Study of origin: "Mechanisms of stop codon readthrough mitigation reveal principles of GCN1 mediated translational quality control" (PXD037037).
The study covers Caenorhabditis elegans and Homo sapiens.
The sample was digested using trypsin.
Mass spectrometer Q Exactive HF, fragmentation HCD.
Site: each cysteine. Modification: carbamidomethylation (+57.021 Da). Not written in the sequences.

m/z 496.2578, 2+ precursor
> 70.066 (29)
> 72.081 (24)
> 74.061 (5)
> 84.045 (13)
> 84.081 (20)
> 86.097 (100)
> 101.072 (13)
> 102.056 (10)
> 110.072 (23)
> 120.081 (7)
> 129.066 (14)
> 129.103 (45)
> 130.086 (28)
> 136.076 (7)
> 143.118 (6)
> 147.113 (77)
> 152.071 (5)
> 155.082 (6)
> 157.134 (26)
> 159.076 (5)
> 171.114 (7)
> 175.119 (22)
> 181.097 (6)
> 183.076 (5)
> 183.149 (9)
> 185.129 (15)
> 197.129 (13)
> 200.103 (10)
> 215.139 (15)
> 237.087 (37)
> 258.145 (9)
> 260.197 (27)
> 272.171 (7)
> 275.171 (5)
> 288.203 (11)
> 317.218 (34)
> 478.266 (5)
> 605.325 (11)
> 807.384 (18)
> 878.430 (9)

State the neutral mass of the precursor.
990.501 Da = 2 × (m/z − 1.00728).

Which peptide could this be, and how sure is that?
#1 LASDSTLER: 0.99

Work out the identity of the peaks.
175.119 y1
605.325 y5
807.384 y7
878.430 y8
185.129 b2
157.134 a2
74.061 Imm-T
84.045 Imm-E-H2O
86.097 Imm-L/I
102.056 Imm-E

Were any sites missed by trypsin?
Missed sites: 0.